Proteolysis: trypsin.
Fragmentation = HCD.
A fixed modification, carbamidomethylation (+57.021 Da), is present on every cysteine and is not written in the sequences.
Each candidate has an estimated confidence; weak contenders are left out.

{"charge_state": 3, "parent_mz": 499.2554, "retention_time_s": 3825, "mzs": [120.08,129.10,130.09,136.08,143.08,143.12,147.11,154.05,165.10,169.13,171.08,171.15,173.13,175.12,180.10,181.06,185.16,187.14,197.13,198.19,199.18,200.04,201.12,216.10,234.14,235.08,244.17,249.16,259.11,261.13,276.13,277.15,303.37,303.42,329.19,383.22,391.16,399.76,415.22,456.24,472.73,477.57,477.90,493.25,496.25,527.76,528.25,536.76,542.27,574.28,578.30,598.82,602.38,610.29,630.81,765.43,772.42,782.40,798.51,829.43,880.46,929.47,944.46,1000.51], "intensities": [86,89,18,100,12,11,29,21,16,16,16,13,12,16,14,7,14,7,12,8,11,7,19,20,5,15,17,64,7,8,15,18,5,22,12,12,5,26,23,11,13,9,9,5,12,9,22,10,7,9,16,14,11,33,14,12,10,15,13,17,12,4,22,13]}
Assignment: YLFQDGPAM(ox)KGPR
Confidence in the match: very likely
Modifications: oxidation on M9; Precursor mass error: +10.3 ppm; Bond coverage: 7 of 12; Residues the ladder does not order: Y1-L2, P7-K10, G11-P12
Peak identities:
120.08  imm. F
136.08  imm. Y
165.10  y3^2
175.12  y1
249.16  a2
276.13  internal FQ
277.15  b2
329.19  y3
383.22  y8-64^2
391.16  internal FQD
415.22  y8^2
472.73  y9^2
493.25  precursor-18^3
527.76  y10-18^2
528.25  y10-17^2
536.76  y10^2
578.30  y11-64^2
610.29  y11^2
765.43  y8-64
772.42  y7
829.43  y8
880.46  y9-64
944.46  y9